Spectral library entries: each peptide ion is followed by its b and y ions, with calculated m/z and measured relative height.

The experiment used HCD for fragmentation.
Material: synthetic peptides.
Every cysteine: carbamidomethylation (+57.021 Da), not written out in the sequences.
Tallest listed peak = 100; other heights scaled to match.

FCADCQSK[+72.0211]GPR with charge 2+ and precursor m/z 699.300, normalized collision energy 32
175.1190/25 [y(1)]
272.1717/42 [y(2)]
329.1932/100 [y(3)]
529.3093/23 [y(4)]
535.2075/1 [b(8)^2]
545.7509/1 [y(9)^2]
616.3413/67 [y(5)]
744.3999/27 [y(6)]

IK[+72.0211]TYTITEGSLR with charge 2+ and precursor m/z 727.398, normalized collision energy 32
175.1190/13 [y(1)]
288.2030/1 [y(2)]
314.2074/53 [b(2)]
375.2350/2 [y(3)]
415.2551/20 [b(3)]
432.2565/12 [y(4)]
561.2991/6 [y(5)]
662.3468/38 [y(6)]
670.8564/2 [y(11)^2]
679.3661/1 [b(5)]
775.4308/14 [y(7)]
792.4502/1 [b(6)]
876.4785/28 [y(8)]
1022.5405/2 [b(8)]
1039.5419/43 [y(9)]
1140.5895/100 [y(10)]
1279.6780/1 [b(11)]
1340.7056/1 [y(11)]

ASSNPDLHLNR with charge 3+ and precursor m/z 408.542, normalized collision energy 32
145.0846/2 [y(2)^2]
159.0764/42 [b(2)]
175.1190/64 [y(1)]
270.1561/12 [y(4)^2]
289.1619/7 [y(2)]
326.6981/30 [y(5)^2]
360.1514/1 [b(4)]
384.2116/9 [y(6)^2]
402.2459/15 [y(3)]
411.6907/1 [b(8)^2]
432.7379/100 [y(7)^2]
489.7594/9 [y(8)^2]
525.2542/3 [b(10)^2]
533.2755/3 [y(9)^2]
539.3049/28 [y(4)]
572.2311/1 [b(6)]
576.7914/9 [y(10)^2]
652.3889/26 [y(5)]
685.3151/26 [b(7)]
767.4158/8 [y(6)]
822.3741/1 [b(8)]
864.4686/32 [y(7)]

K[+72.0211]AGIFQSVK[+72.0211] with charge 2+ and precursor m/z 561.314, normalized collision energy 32
219.1339/100 [y(1)]
272.1605/8 [b(2)]
295.1708/2 [b(5)^2]
318.2024/20 [y(2)]
329.1819/12 [b(3)]
359.2001/5 [b(6)^2]
402.7162/1 [b(7)^2]
405.2344/5 [y(3)]
442.2660/13 [b(4)]
452.2504/1 [b(8)^2]
533.2930/2 [y(4)]
589.3344/4 [b(5)]
680.3614/1 [y(5)]
717.3930/3 [b(6)]
804.4250/3 [b(7)]
903.4935/3 [b(8)]
921.5040/1 [y(8)]

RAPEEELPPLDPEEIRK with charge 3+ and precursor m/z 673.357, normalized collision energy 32
147.1128/3 [y(1)]
227.6241/1 [b(4)^2]
292.1454/1 [b(5)^2]
337.6952/1 [y(5)^2]
356.6667/1 [b(6)^2]
386.2216/2 [y(6)^2]
413.2087/1 [b(7)^2]
443.7351/1 [y(7)^2]
454.2408/1 [b(4)]
461.7351/1 [b(8)^2]
500.2771/1 [y(8)^2]
545.3406/1 [y(4)]
548.8035/1 [y(9)^2]
583.2834/1 [b(5)]
597.3299/7 [y(10)^2]
672.8433/1 [b(12)^2]
674.3832/100 [y(5)]
712.3260/3 [b(6)]
771.4359/3 [y(6)]
825.4101/5 [b(7)]
847.4358/1 [y(14)^2]
858.4280/1 [b(15)^2]
886.4629/2 [y(7)]
931.4807/1 [y(16)^2]
999.5469/1 [y(8)]
1019.5156/1 [b(9)]
1096.5997/3 [y(9)]
1193.6525/1 [y(10)]
1247.6266/1 [b(11)]